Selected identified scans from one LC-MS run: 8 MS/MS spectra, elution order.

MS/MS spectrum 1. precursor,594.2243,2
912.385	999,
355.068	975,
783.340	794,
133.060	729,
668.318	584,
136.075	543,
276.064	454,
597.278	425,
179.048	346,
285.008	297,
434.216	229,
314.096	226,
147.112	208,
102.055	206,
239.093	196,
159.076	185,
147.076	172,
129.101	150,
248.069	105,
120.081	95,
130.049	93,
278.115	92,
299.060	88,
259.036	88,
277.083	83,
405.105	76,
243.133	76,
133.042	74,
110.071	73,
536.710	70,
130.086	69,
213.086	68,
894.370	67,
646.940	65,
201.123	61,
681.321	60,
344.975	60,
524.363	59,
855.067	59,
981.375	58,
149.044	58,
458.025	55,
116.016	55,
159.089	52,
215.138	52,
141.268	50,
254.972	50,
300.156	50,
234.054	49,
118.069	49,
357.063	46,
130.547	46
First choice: DC(+57.02)EDAYRVC(+57.02), probability 0.99
Explained intensity: 51%; Protein match: Mitochondrial tRNA-specific 2-thiouridylase 1 (TRMU, O75648); Location: 53-61; Observed mass: 1186.434 Da
Fragment ions: 179.048: y1 | 278.115: y2 | 434.216: y3 | 597.278: y4 | 668.318: y5 | 783.340: y6 | 912.385: y7 | 536.710: y8^2+ | 276.064: b2 | 405.105: b3 | 894.370: y7-18 | 248.069: a2 | 102.055: imm. E | 133.042: imm. C(cam) | 136.075: imm. Y

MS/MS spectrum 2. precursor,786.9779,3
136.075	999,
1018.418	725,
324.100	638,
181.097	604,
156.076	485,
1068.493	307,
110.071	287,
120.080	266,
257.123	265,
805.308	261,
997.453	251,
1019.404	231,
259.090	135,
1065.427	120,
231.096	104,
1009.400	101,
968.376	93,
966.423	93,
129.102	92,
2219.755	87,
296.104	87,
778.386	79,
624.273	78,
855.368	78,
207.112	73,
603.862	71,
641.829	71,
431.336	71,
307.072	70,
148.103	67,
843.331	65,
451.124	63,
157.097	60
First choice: YC(+57.02)TETSGVHGDSPYGSGTMDTH, probability 0.90
Explained intensity: 61%; Protein match: Supervillin (SVIL, O95425); Location: 75-96; Observed mass: 2357.912 Da
Fragment ions: 156.076: y1 | 257.123: y2 | 805.308: y8 | 968.376: y9 | 1065.427: y10 | 1018.418: y20^2+ | 324.100: b2 | 1009.400: y20-18^2+ | 296.104: a2 | 129.102: GV-28 internal | 157.097: GV internal | 231.096: TE internal | 110.071: imm. H | 136.075: imm. Y

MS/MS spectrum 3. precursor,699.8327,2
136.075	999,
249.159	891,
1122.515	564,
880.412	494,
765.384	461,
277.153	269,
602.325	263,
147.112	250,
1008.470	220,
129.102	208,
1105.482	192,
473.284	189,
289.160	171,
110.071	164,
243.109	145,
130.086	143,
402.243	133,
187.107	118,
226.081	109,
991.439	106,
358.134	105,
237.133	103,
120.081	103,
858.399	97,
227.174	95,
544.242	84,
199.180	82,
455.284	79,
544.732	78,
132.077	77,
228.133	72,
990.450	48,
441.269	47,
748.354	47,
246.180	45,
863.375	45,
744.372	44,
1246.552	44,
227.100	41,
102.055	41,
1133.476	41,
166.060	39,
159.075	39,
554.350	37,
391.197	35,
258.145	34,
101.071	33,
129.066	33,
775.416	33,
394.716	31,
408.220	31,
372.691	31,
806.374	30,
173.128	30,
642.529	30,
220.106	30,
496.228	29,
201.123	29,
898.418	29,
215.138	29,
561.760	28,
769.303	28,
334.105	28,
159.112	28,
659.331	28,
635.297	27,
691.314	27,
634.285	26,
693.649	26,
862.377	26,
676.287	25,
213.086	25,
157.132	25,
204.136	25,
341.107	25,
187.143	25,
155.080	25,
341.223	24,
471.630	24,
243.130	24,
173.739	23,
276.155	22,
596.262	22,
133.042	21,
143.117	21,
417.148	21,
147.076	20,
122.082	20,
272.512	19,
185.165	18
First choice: YLNQDYEALRN, probability 0.99
Explained intensity: 64%; Protein match: Calpain-2 catalytic subunit (CAPN2, P17655); Location: 27-37; Observed mass: 1397.651 Da
Fragment ions: 289.160: y2 | 402.243: y3 | 473.284: y4 | 602.325: y5 | 765.384: y6 | 880.412: y7 | 1008.470: y8 | 1122.515: y9 | 561.760: y9^2+ | 277.153: b2 | 391.197: b3 | 634.285: b5 | 748.354: y6-17 | 863.375: y7-17 | 990.450: y8-18 | 991.439: y8-17 | 496.228: y8-17^2+ | 1105.482: y9-17 | 249.159: a2 | 691.314: parent-17^2+ | 228.133: LN internal | 243.109: NQ internal | 358.134: NQD internal | 101.071: imm. Q | 102.055: imm. E | 136.075: imm. Y

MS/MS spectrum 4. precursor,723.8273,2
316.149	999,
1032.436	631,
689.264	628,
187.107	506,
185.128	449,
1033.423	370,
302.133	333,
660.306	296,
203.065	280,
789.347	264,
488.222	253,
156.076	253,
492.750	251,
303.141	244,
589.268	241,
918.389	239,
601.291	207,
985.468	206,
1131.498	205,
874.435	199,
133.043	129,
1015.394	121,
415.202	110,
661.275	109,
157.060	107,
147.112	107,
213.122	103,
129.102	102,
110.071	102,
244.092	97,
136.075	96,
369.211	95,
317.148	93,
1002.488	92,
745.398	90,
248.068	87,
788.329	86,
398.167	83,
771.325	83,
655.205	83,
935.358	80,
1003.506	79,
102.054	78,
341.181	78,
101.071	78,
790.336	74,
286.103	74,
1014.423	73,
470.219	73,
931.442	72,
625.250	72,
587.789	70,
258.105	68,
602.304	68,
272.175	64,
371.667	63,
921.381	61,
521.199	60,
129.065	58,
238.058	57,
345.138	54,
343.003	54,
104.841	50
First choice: SDLVNEEATGQFH, probability 0.99
Explained intensity: 43%; Observed mass: 1445.640 Da
Fragment ions: 156.076: y1 | 303.141: y2 | 488.222: y4 | 589.268: y5 | 660.306: y6 | 789.347: y7 | 918.389: y8 | 1032.436: y9 | 1131.498: y10 | 203.065: b2 | 316.149: b3 | 1014.423: y9-18 | 302.133: EAT internal | 101.071: imm. Q | 102.054: imm. E | 110.071: imm. H

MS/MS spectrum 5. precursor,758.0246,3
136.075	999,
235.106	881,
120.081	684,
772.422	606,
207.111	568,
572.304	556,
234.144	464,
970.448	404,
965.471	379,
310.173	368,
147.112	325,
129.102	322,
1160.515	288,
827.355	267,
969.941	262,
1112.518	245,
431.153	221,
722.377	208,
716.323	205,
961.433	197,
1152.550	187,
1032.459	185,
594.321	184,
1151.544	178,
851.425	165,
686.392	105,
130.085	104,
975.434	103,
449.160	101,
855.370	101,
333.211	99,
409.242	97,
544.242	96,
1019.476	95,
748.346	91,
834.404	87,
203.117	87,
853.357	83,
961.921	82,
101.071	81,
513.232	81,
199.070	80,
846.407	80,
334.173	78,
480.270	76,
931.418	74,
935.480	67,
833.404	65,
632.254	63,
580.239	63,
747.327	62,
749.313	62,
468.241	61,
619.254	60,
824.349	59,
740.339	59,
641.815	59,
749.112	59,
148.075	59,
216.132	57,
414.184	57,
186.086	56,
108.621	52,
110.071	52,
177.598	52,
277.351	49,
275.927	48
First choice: AYVPRGSDEGQFNEQNFVSK, probability 0.99
Explained intensity: 62%; Protein match: 3-oxoacyl-[acyl-carrier-protein] synthase, mitochondrial (OXSM, Q9NWU1); Location: 90-109; Observed mass: 2271.052 Da
Fragment ions: 147.112: y1 | 234.144: y2 | 333.211: y3 | 594.321: y5 | 722.377: y6 | 851.425: y7 | 965.471: y8 | 1112.518: y9 | 969.941: y17^2+ | 1019.476: y18^2+ | 235.106: b2 | 334.173: b3 | 846.407: b8 | 975.434: b9 | 1032.459: b10 | 1160.515: b11 | 129.102: y1-18 | 130.085: y1-17 | 216.132: y2-18 | 833.404: y7-18 | 834.404: y7-17 | 961.433: b17-18^2+ | 961.921: b17-17^2+ | 207.111: a2 | 186.086: GQ internal | 101.071: imm. Q | 120.081: imm. F | 136.075: imm. Y | 970.448: y17^2+ isotope

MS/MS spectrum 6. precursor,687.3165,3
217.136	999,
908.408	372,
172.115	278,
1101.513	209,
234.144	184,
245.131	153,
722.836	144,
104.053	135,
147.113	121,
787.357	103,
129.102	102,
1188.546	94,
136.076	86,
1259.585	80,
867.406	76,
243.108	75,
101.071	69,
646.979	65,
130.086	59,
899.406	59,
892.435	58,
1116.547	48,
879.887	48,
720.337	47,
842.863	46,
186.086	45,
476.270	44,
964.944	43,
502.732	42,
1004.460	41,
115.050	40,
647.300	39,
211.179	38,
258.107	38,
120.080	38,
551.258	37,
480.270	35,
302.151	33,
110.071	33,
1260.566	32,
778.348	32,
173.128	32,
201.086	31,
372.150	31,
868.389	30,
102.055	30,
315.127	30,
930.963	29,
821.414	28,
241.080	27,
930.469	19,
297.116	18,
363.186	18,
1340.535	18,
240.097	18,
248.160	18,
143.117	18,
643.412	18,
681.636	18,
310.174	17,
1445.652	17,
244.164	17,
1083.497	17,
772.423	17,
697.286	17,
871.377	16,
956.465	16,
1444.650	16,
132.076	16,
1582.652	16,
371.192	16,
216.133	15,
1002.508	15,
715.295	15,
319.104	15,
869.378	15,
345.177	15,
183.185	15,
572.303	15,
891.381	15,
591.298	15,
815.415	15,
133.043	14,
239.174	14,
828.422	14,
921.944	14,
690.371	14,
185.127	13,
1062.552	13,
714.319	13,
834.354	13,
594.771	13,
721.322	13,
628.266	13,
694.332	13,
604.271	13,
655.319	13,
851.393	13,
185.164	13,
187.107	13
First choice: MIGGQEGQASPHFEDLESK, probability 0.99
Explained intensity: 74%; Protein match: Unconventional myosin-VIIb (MYO7B, Q6PIF6); Location: 925-943; Observed mass: 2058.928 Da
Fragment ions: 147.113: y1 | 234.144: y2 | 363.186: y3 | 476.270: y4 | 591.298: y5 | 720.337: y6 | 867.406: y7 | 1004.460: y8 | 502.732: y8^2+ | 1101.513: y9 | 551.258: y9^2+ | 1188.546: y10 | 594.771: y10^2+ | 1259.585: y11 | 694.332: y12^2+ | 1444.650: y13 | 722.836: y13^2+ | 787.357: y14^2+ | 851.393: y15^2+ | 879.887: y16^2+ | 908.408: y17^2+ | 964.944: y18^2+ | 245.131: b2 | 302.151: b3 | 129.102: y1-18 | 130.086: y1-17 | 216.133: y2-18 | 345.177: y3-18 | 1083.497: y9-18 | 714.319: y13-17^2+ | 778.348: y14-18^2+ | 842.863: y15-17^2+ | 871.377: y16-17^2+ | 899.406: y17-18^2+ | 217.136: a2 | 681.636: parent-17^3+ | 115.050: GG internal | 186.086: GQ internal | 240.097: QE-18 internal | 243.108: GGQ internal | 258.107: QE internal | 297.116: GQE-18 internal | 315.127: GQE internal | 372.150: GGQE internal | 101.071: imm. Q | 102.055: imm. E | 104.053: imm. M | 110.071: imm. H | 120.080: imm. F | 1445.652: y13 isotope

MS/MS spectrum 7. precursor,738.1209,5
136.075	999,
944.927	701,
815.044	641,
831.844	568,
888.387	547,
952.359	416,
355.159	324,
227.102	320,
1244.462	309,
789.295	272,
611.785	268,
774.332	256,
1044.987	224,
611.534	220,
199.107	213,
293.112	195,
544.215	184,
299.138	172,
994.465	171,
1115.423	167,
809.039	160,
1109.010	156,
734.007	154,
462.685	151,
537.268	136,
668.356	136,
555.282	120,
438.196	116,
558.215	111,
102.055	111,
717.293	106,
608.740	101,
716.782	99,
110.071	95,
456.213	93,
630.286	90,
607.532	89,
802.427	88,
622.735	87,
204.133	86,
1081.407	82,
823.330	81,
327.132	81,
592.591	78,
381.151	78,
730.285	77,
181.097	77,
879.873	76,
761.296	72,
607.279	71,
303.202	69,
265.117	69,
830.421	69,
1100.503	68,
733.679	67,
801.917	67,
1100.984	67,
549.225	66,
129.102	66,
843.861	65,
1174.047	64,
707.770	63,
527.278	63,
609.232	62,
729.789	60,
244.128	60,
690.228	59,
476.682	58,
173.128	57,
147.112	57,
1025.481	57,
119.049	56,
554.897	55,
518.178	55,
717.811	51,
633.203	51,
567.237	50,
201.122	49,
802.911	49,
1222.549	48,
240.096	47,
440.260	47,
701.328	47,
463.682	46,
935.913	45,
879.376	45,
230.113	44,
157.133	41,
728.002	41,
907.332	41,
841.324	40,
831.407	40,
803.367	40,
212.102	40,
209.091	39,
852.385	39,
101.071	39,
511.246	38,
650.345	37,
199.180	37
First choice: GC(+57.02)YHN(+0.98)GVYYEPEQTVLIDNC(+57.02)RQQC(+57.02)TC(+57.02)HVGK, probability 0.99
Explained intensity: 69%; Protein match: IgGFc-binding protein (FCGBP, Q9Y6R7); Location: 3988-4017; Observed mass: 3685.568 Da
Fragment ions: 147.112: y1 | 204.133: y2 | 303.202: y3 | 440.260: y4 | 701.328: y6 | 774.332: y12^2+ | 831.844: y13^2+ | 554.897: y13^3+ | 888.387: y14^2+ | 592.591: y14^3+ | 944.927: y15^2+ | 630.286: y15^3+ | 994.465: y16^2+ | 1044.987: y17^2+ | 1109.010: y18^2+ | 815.044: y20^3+ | 518.178: b4 | 633.203: b5 | 690.228: b6 | 789.295: b7 | 952.359: b8 | 476.682: b8^2+ | 1115.423: b9 | 558.215: b9^2+ | 1244.462: b10 | 622.735: b10^2+ | 129.102: y1-18 | 823.330: y13-17^2+ | 879.376: y14-18^2+ | 879.873: y14-17^2+ | 935.913: y15-18^2+ | 1100.503: y18-17^2+ | 841.324: b14-18^2+ | 761.296: a7 | 173.128: TV-28 internal | 199.107: EP-28 internal | 201.122: TV internal | 209.091: EP-18 internal | 212.102: QT-18 internal | 227.102: EP internal | 230.113: QT internal | 265.117: YE-28 internal | 293.112: YE internal | 299.138: YY-28 internal | 327.132: YY internal | 355.159: PEQ internal | 668.356: PEQTVL internal | 101.071: imm. Q | 102.055: imm. E | 110.071: imm. H | 136.075: imm. Y

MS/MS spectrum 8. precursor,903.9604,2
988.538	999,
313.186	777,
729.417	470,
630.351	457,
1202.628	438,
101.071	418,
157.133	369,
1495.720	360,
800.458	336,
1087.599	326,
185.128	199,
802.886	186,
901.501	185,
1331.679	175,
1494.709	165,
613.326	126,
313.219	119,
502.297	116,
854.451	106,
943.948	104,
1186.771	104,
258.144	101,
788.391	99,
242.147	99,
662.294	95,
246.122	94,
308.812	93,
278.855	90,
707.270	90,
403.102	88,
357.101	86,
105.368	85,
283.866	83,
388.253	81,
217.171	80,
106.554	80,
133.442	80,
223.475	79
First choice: ALQYEDVSTAVQNLQK, probability 0.99
Explained intensity: 75%; Protein match: Vacuolar protein sorting-associated protein VTA1 homolog (VTA1, Q9NP79); Location: 282-297; Observed mass: 1805.906 Da
Fragment ions: 388.253: y3 | 502.297: y4 | 630.351: y5 | 729.417: y6 | 800.458: y7 | 901.501: y8 | 988.538: y9 | 1087.599: y10 | 1202.628: y11 | 1331.679: y12 | 1494.709: y13 | 185.128: b2 | 313.186: b3 | 258.144: y2-17 | 613.326: y5-17 | 802.886: y14-18^2+ | 157.133: a2 | 242.147: LQ internal | 101.071: imm. Q

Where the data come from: Sample organism: Homo sapiens. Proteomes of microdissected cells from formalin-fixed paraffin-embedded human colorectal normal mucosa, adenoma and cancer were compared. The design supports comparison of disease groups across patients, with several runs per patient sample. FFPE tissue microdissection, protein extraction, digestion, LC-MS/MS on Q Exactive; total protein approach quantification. Conditions of this sample: material: colorectal tissue, microdissected cells (FFPE); clinical group: normal mucosa. Spectra were acquired by HCD fragmentation.